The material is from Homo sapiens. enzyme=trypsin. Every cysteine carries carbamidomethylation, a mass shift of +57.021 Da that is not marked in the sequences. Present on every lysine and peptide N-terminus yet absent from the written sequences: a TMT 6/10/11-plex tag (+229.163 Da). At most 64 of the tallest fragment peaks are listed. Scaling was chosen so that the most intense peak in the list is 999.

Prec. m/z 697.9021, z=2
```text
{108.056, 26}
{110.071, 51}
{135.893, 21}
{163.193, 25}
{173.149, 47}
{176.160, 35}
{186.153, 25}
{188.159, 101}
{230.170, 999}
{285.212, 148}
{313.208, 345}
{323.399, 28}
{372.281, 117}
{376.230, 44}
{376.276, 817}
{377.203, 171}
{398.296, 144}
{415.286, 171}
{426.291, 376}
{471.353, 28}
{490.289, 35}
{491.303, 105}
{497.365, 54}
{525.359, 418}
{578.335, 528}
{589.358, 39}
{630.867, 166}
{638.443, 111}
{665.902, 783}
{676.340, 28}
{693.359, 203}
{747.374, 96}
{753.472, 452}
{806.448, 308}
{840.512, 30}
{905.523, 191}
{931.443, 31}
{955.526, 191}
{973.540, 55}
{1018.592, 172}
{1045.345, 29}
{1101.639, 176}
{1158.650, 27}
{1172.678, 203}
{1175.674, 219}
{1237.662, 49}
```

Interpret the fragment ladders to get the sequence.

The precursor at m/z 697.9021, charge 2+, has a neutral mass of 1393.790 Da.

y ions in order from the C-terminus, measured from water plus a proton (19.018):
y1 376.276: +357.258 = K(+229.16)
y2 491.303: +115.027 = D
y3 578.335: +87.032 = S
y4 693.359: +115.024 = D
y5 806.448: +113.089 = L/I
y6 905.523: +99.075 = V
y7 1018.592: +113.069 = L/I
Going from the last y ion to the whole peptide (MH+): 376.20 = M(+15.99) with the terminal +229.16

The b series is read from the N-terminus and starts from a proton (1.007):
b1 377.203: +376.196 = M(+15.99) with the terminal +229.16
b2 490.289: +113.086 = L/I
b3 589.358: +99.069 = V

Peptide matched to the spectrum: M(ox)LVLDSDK, computed mass 1393.789 Da. Telling L from I takes more than these masses.

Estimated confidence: confident
Ion assignments:
230.170 → intact tag
376.276 → y1
377.203 → b1
426.291 → b2-CH4SO
490.289 → b2
491.303 → y2
525.359 → b3-CH4SO
578.335 → y3
589.358 → b3
638.443 → b4-CH4SO
665.902 → p-CH4SO++
676.340 → y4-NH3
693.359 → y4
753.472 → b5-CH4SO
806.448 → y5
905.523 → y6
955.526 → b7-CH4SO
1018.592 → y7